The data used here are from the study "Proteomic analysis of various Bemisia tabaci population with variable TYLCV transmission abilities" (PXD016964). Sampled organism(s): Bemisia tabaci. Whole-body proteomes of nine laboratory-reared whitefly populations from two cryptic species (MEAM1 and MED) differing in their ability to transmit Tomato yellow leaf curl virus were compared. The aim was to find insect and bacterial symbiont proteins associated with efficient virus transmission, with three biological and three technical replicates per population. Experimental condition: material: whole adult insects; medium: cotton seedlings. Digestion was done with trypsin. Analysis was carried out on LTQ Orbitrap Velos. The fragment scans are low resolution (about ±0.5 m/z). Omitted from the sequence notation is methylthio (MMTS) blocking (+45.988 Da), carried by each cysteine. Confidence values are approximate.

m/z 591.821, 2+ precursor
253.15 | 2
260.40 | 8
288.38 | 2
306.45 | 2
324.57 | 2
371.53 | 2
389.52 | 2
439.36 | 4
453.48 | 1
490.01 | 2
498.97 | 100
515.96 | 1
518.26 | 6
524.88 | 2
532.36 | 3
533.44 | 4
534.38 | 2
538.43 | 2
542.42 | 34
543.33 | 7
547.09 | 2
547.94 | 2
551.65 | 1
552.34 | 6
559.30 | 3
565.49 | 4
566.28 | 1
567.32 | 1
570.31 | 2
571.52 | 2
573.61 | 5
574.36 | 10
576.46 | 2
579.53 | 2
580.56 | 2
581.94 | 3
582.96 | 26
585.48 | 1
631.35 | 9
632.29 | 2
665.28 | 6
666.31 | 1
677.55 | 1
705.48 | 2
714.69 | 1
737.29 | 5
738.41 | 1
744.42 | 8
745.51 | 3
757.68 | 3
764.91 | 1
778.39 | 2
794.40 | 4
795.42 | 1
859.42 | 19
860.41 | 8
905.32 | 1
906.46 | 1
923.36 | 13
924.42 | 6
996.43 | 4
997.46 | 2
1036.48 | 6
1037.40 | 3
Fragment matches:
y4: 518.26
y5 +I: 631.35
y6 +L: 744.42
y7 +D: 859.42
y8 +H: 996.43
y8^2+: 498.97
y9^2+ +S: 542.42
b5: 552.34
b6 +I: 665.28
b7 +E: 794.40
b8 +E: 923.36
b9 +I: 1036.48
parent-H2O^2+: 582.96
y5 13C: 632.29
b6 13C: 666.31
y6 13C: 745.51
b7 13C: 795.42
y7 13C: 860.41
b8 13C: 924.42
y8 13C: 997.46
b9 13C: 1037.40
Best match: VSHDLIEEIK (99%)
Elemental formula: C52H87N13O18; Intensity explained: 71%; Bond coverage: 9 of 9; Precursor neutral mass: 1181.627 Da